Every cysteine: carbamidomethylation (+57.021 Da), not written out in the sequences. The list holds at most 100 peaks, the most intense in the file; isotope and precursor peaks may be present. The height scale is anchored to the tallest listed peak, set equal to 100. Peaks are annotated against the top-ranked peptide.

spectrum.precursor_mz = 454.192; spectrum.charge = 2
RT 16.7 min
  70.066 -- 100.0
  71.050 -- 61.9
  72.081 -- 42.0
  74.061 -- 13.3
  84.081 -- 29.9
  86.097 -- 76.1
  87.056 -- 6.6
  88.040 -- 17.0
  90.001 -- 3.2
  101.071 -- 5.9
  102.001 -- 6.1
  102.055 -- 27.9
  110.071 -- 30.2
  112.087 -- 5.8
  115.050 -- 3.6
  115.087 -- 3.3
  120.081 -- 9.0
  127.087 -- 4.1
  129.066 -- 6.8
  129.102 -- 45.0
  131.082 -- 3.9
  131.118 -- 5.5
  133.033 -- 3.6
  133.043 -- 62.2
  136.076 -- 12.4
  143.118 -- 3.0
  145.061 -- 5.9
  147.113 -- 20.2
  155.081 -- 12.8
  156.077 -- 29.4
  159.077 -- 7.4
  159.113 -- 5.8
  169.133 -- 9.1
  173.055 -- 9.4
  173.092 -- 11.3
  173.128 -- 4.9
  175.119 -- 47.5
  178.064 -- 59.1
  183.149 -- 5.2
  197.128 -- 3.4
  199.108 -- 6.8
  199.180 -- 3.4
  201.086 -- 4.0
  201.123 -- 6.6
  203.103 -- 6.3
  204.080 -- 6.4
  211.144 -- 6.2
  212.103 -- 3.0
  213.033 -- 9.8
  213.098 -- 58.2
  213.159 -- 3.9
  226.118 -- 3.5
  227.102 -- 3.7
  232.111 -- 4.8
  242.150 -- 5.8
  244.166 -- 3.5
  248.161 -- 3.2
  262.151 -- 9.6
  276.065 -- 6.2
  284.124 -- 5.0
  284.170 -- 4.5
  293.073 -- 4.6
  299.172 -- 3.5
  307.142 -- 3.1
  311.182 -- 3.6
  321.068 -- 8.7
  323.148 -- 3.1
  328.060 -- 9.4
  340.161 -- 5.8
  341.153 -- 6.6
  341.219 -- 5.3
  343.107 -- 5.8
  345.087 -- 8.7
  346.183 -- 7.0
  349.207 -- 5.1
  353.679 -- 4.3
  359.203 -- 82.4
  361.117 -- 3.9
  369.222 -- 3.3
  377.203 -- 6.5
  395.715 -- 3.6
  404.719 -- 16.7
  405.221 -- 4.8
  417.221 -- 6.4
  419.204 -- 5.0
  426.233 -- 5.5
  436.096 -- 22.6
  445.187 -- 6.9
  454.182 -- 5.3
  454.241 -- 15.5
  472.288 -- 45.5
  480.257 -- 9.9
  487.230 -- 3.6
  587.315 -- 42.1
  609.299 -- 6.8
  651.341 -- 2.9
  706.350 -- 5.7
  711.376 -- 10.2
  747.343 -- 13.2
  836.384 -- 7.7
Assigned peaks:
- 175.12: y1 +R
- 262.15: y2 +S
- 359.20: y3 +P
- 472.29: y4 +I
- 587.32: y5 +D
- 747.34: y6 +C
- 321.07: b2 +CC
- 436.10: b3 +D
- 133.04: a1
- 293.07: a2
- 445.19: parent-H2O²⁺
- 70.07: imm(P)
- 86.10: imm(L/I)
- 88.04: imm(D)
- 112.09: imm(R-NH3)
Interpretation: CCDIPSR, probability 0.99
Modified residues: only the fixed ones
Molecular formula: C34H58N12O13S2
Theoretical neutral mass: 906.3688 Da
Explained intensity: 39%
Bond coverage: 6 of 6
Measured neutral mass: 906.369 Da

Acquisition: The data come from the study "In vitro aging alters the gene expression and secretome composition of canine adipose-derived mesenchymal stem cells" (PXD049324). The analysed material came from Canis lupus familiaris. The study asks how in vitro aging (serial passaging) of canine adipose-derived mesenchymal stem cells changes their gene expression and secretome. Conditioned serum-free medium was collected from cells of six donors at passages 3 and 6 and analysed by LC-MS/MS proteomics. 48 h serum-free DMEM conditioned medium; TCA/deoxycholate precipitation, DTT/IAA, trypsin digestion; EASY-nLC 1200 C18 2 h gradient; Q Exactive Plus DDA top-12. Recorded for this sample: strain: adipose-derived mesenchymal stem cells; material: secretome (conditioned culture medium); health: healthy donor; medium: serum-free DMEM low glucose, 48 h; extract: TCA/deoxycholate protein precipitation, trypsin digest. Digest: trypsin. Acquisition instrument: Q Exactive Plus.